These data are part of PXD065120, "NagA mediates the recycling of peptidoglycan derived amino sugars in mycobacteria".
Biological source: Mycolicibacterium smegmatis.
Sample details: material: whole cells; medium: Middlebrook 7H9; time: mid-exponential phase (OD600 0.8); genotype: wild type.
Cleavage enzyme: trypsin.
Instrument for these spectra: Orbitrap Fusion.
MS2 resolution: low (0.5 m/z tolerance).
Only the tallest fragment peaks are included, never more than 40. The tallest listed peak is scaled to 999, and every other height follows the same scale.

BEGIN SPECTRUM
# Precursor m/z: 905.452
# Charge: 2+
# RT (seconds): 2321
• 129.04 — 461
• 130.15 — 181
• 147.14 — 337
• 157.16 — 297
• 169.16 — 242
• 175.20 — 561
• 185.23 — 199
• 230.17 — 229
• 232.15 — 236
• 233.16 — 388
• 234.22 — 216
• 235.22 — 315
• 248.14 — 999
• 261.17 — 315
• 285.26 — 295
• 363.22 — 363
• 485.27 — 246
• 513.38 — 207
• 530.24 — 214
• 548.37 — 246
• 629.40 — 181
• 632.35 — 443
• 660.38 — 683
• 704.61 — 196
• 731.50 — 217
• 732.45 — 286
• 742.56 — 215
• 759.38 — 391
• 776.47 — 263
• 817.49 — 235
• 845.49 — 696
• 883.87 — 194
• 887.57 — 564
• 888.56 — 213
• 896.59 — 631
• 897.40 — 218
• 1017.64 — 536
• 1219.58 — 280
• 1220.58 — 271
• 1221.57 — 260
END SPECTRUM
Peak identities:
m/z 147.14: y1
m/z 248.14: y2
m/z 363.22: y3
m/z 548.37: b4
m/z 732.45: b6
m/z 845.49: b7
m/z 1017.64: b9
m/z 230.17: y2-H2O
m/z 776.47: y8-NH3
m/z 530.24: b4-H2O
m/z 817.49: a7
m/z 129.04: a1 or y1-H2O
m/z 896.59: prec-H2O 2+
Peptide call: RYVELAIGDGNSTADTK
Confidence in the match: probable
Modified residues: none; Formula: C76H124N22O29; Intensity explained: 41%; Species: Mycolicibacterium smegmatis; Measured neutral mass: 1808.889 Da; Residues whose order the peaks leave open: R1-E4, L5-A6, G8-D9, G10-A14